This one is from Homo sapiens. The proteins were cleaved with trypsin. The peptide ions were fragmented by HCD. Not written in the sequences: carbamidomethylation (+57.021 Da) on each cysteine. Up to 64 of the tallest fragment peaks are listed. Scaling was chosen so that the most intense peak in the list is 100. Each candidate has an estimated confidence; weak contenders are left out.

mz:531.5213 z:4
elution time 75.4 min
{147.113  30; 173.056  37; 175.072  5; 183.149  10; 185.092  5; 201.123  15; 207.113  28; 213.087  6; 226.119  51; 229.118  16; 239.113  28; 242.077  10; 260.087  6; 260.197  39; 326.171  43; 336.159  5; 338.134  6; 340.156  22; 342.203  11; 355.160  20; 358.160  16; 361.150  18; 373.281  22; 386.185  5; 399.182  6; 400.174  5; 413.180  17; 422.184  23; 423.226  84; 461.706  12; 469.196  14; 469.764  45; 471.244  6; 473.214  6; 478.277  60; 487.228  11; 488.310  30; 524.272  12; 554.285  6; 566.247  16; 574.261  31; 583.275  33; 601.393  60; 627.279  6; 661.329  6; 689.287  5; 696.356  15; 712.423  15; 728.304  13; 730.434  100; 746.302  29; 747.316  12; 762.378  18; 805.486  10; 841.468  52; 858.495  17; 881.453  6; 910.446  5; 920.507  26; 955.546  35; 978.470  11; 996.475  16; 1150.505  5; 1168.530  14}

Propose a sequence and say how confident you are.
GDSFTHTPPLDPQELDILK
P(correct): 99%

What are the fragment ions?
147.113 -> y1 +K | 260.197 -> y2 +L | 373.281 -> y3 +I | 488.310 -> y4 +D | 601.393 -> y5 +L | 730.434 -> y6 +E | 858.495 -> y7 +Q | 955.546 -> y8 +P | 478.277 -> y8^2+ | 173.056 -> b2 +GD | 260.087 -> b3 +S | 422.184 -> b8^2+ | 1168.530 -> b11 +PLD | 712.423 -> y6-18 | 841.468 -> y7-17 | 469.764 -> y8-17^2+ | 242.077 -> b3-18 | 728.304 -> b7-18 | 413.180 -> b8-18^2+ | 461.706 -> b9-18^2+ | 1150.505 -> b11-18 | 185.092 -> DP-28 internal | 201.123 -> LD-28 internal | 213.087 -> DP internal | 226.119 -> PQ internal | 229.118 -> LD internal | 239.113 -> TH internal | 326.171 -> PLD internal | 342.203 -> LDI internal | 355.160 -> PQE internal | 358.160 -> ELD internal | 386.185 -> FTH internal | 423.226 -> PPLD internal | 471.244 -> ELDI internal | 473.214 -> SFTH internal | 487.228 -> FTHT internal | 583.275 -> PQELD internal | 696.356 -> PQELDI internal

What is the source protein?
Epidermal growth factor receptor (EGFR, P00533), residues 378 to 396.